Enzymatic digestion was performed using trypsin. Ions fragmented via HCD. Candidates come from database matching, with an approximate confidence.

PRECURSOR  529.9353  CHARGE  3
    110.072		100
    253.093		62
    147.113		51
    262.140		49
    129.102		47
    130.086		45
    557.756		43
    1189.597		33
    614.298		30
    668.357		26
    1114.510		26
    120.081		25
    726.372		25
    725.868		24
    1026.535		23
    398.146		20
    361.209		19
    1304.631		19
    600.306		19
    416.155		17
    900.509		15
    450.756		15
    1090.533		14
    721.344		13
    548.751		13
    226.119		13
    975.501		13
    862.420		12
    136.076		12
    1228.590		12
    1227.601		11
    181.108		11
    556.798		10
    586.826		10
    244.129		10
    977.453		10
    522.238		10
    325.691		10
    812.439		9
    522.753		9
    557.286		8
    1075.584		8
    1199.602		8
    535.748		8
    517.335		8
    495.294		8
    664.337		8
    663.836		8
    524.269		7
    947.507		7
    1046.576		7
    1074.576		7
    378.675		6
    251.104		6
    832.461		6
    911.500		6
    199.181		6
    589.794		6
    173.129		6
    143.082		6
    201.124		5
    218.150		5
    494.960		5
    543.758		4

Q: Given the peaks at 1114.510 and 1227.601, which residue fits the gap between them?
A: The spacing comes out at 113.091. That corresponds to leucine or isoleucine (L/I), residue mass 113.084.

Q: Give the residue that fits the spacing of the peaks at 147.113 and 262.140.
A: A residue mass of 115.027, that of aspartate (D), matches the observed gap of 115.027.

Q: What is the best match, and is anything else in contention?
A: HDYPSRWTAIVDK
Estimated confidence: 0.99

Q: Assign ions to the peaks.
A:
ion	m/z
immonium H	110.072
y1-H2O	129.102
y1-NH3	130.086
immonium Y	136.076
y1	147.113
y3^2	181.108
y2-H2O	244.129
b2	253.093
y2	262.140
y3	361.209
b6^2	378.675
b3-H2O	398.146
b3	416.155
b8^2	522.238
b9-H2O^2	548.751
b9^2	557.756
y10^2	586.826
b10^2	614.298
b11^2	663.836
b11^2 13C	664.337
y11^2	668.357
b12^2	721.344
y12^2	725.868
y12^2 13C	726.372
y7	832.461
y9	1075.584
b9	1114.510
a10	1199.602
b10	1227.601

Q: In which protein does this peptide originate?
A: Importin-7 (IPO7, O95373), residues 120 to 132.

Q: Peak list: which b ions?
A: b2, b3, b6, b8, b9, b10, b11 and b12.